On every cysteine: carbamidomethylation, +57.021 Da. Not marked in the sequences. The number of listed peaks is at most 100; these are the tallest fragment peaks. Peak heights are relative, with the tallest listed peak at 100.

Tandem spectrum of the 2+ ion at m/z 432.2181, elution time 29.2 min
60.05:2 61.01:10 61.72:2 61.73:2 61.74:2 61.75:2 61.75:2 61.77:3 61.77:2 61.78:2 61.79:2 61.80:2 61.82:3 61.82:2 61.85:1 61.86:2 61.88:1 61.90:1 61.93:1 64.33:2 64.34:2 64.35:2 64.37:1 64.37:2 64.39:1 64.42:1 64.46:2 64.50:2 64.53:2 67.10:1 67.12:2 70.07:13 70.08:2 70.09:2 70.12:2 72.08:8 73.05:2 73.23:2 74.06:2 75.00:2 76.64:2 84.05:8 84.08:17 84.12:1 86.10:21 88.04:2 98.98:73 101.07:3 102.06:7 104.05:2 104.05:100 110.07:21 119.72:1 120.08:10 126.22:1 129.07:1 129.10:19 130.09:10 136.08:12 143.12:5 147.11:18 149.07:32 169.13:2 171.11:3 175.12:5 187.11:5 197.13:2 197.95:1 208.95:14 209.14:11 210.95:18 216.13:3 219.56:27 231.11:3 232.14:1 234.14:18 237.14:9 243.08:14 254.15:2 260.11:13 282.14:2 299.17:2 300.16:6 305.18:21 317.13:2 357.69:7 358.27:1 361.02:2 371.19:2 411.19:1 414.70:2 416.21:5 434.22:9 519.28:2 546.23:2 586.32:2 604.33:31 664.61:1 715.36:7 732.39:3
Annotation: immonium S = 60.05, immonium E-18 = 84.05, immonium K-17 = 84.08, immonium L/I = 86.10, immonium Q = 101.07, immonium E = 102.06, immonium M = 104.05, y1-18 = 129.10, y1-17 = 130.09, y1 = 147.11, y2-18 = 216.13, y2 = 234.14, b2-17 = 243.08, b2 = 260.11, internal GLE-18 = 282.14, internal QGL = 299.17, internal GLE = 300.16, y3 = 305.18, b3 = 317.13, y7-18^2 = 357.69, internal GLEA = 371.19, y4-18 = 416.21, y4 = 434.22, y6-18 = 586.32, y6 = 604.33, y7-17 = 715.36, y7 = 732.39
Leading candidate: MQGLEASK, 99%
Mods: none | Theoretical neutral mass: 862.4219 Da | Error: -0.2 ppm | Source protein: Citrate transport protein (sea, Q7KSQ0) | Location: 256-263 | Measured neutral mass: 862.422 Da | Order not shown by the fragments: none

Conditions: Source species: Drosophila melanogaster. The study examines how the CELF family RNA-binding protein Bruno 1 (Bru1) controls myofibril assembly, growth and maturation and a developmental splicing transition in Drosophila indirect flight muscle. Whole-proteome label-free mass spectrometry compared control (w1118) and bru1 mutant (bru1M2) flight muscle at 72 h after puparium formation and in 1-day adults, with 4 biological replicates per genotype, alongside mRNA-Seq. Sample conditions: material: flight muscle. Enzymatic digestion was performed using trypsin. The spectra come from Q Exactive HF, and fragmentation was by HCD.